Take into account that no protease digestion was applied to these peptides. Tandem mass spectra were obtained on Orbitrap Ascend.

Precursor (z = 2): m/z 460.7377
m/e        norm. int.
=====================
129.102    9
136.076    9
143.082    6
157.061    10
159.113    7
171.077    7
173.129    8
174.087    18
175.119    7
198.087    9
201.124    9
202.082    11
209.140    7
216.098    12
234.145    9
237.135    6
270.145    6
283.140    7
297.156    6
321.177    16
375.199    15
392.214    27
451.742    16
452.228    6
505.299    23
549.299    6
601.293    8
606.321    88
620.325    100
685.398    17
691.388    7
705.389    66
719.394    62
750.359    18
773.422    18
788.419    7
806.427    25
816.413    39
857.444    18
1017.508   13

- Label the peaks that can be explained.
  {"y1-H2O": 129.102, "a2": 174.087, "b2": 202.082, "y2": 234.145, "b3-H2O": 283.140, "y3": 321.177, "y4": 392.214, "p-NH3²⁺": 452.228, "y5": 505.299, "y6": 620.325, "y7": 719.394, "y8-H2O": 788.419, "y8": 806.427}

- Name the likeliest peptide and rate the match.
  NSVDIASSK
Chance of being right: 99%

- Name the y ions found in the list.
  y2, y3, y4, y5, y6, y7 and y8.

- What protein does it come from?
  Selenocysteine insertion sequence-binding protein 2-like (SECISBP2L, Q93073), residues 549 to 557.

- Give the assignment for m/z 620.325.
  m/z 620.325 represents y6, namely the last 6 residues (DIASSK), charge 1+.